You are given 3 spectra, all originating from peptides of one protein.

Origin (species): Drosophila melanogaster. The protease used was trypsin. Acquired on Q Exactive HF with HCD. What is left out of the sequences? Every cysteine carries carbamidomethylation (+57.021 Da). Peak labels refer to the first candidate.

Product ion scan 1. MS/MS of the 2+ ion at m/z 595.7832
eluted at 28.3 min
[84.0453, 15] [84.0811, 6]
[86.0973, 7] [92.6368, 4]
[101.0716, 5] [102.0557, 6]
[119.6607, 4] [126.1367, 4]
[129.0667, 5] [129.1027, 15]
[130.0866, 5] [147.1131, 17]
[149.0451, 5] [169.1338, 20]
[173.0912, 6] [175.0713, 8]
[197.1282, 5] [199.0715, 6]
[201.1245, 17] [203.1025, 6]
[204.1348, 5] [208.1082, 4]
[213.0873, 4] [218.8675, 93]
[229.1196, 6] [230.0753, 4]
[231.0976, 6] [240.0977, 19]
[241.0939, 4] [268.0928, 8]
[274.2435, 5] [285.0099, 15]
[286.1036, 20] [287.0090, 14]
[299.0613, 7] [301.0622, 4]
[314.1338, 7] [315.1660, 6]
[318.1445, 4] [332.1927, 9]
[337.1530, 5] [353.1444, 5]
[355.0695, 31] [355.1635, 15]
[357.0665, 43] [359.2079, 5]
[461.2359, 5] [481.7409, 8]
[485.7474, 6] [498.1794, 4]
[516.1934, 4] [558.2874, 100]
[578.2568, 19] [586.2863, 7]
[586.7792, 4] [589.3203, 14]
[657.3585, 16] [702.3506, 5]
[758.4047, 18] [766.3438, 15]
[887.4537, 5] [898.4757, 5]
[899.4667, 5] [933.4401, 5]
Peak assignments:
ion	m/z
E-H2O immonium	84.0453
K-NH3 immonium	84.0811
Q immonium	101.0716
E immonium	102.0557
y1-H2O	129.1027
y1-NH3	130.0866
y1	147.1131
a2	175.0713
y2	204.1348
b3-H2O	286.1036
y3-NH3	315.1660
y3	332.1927
internal-PEQ-H2O	337.1530
internal-PEQ	355.1635
y4	461.2359
y9-H2O^2	485.7474
b5-H2O	516.1934
y5	558.2874
p-H2O^2	586.7792
y6	657.3585
y7	758.4047
y8	887.4537
Possible peptides:
- DSTETVPEQGK - 0.99

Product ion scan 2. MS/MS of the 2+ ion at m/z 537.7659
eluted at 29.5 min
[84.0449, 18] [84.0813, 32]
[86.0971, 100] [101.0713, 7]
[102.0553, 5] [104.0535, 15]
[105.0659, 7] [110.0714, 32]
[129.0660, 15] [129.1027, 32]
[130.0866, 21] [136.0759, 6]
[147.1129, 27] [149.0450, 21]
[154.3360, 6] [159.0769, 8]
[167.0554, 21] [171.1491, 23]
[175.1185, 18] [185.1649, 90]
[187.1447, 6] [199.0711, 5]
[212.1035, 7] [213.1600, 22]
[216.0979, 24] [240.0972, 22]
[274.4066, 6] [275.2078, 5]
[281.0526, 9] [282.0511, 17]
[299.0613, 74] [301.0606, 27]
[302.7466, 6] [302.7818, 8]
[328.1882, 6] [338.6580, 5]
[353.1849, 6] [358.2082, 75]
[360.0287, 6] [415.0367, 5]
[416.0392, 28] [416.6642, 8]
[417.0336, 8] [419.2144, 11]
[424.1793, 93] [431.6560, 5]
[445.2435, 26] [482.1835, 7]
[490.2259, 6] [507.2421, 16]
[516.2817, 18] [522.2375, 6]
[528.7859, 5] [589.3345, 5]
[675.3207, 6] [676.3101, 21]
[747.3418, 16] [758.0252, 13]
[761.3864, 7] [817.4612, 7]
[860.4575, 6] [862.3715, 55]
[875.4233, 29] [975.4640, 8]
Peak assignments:
ion	m/z
K-NH3 immonium	84.0813
L/I immonium	86.0971
y1-H2O	129.1027
y1-NH3	130.0866
y1	147.1129
a2	185.1649
internal-PGG	212.1035
b2	213.1600
b3	328.1882
y7^2	338.6580
y4	358.2082
y5	445.2435
y6	516.2817
y7	676.3101
y8	747.3418
y9	862.3715
y10	975.4640
Possible peptides:
- VLDACASPGGK - 0.99

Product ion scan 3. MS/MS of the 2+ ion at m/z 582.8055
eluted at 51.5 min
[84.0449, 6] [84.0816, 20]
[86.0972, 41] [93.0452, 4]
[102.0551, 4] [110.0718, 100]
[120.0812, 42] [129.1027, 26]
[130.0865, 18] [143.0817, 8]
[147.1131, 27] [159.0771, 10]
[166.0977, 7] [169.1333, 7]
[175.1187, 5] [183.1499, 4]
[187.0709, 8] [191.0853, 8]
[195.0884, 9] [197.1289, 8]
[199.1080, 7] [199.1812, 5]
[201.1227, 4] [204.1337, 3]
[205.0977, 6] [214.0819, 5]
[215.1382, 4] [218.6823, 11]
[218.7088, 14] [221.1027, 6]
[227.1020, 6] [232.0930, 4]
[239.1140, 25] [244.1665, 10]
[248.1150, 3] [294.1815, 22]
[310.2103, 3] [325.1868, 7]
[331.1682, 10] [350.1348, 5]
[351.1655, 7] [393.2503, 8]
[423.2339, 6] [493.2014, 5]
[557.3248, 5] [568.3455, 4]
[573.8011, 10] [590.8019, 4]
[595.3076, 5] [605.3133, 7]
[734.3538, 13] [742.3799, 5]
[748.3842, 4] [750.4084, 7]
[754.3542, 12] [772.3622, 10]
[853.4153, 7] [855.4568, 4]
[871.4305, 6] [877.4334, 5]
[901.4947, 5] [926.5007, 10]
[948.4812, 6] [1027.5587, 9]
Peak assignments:
ion	m/z
K-NH3 immonium	84.0816
L/I immonium	86.0972
H immonium	110.0718
F immonium	120.0812
y1-H2O	129.1027
y1-NH3	130.0865
y1	147.1131
b2-H2O	221.1027
b2	239.1140
y2	294.1815
internal-FSD	350.1348
y3	393.2503
b4	423.2339
p-H2O^2	573.8011
y5	595.3076
y6	742.3799
b7-H2O	754.3542
b7	772.3622
b8-H2O	853.4153
y7	855.4568
b8	871.4305
y8	926.5007
Possible peptides:
- HTALFSDVFK - 0.99

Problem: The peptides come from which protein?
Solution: NOL1/NOP2/Sun domain family member 4 (l(2)10685, Q9VPX3).

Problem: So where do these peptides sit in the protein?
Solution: DSTETVPEQGK (102-112), VLDACASPGGK (294-304), HTALFSDVFK (461-470).

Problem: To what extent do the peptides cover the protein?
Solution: 32 of 503 residues covered (6%).